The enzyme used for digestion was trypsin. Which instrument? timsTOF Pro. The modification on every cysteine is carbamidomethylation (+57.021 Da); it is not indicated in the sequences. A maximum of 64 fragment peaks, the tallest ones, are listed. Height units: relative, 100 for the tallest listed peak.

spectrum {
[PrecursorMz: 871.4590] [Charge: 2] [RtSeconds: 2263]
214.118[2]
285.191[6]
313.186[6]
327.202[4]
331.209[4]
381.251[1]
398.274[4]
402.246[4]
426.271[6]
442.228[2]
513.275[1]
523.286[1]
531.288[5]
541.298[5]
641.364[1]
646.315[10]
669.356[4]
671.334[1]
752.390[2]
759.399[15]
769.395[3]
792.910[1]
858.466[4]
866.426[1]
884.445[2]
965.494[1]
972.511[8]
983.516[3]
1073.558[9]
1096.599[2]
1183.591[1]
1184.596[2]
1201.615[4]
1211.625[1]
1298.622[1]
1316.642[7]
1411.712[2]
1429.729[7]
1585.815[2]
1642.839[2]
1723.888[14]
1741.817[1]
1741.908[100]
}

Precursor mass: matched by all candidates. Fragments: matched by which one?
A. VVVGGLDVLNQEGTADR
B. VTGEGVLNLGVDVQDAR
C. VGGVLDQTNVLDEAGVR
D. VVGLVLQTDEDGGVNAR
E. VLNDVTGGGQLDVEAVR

Pick C, VGGVLDQTNVLDEAGVR.

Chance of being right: 99%
Interpreted peaks:
* 214.118 = b3
* 285.191 = a4
* 313.186 = b4
* 327.202 = internal NVL
* 331.209 = y3
* 398.274 = a5
* 402.246 = y4
* 426.271 = b5
* 442.228 = internal NVLD
* 513.275 = y5-H2O
* 523.286 = b6-H2O
* 531.288 = y5
* 541.298 = b6
* 641.364 = a7
* 646.315 = y6
* 669.356 = b7
* 752.390 = b8-H2O
* 759.399 = y7
* 858.466 = y8
* 884.445 = b9
* 972.511 = y9
* 983.516 = b10
* 1073.558 = y10
* 1096.599 = b11
* 1184.596 = y11-NH3
* 1201.615 = y11
* 1211.625 = b12
* 1298.622 = y12-H2O
* 1316.642 = y12
* 1411.712 = b14
* 1429.729 = y13
* 1585.815 = y15
* 1642.839 = y16
* 1741.908 = precursor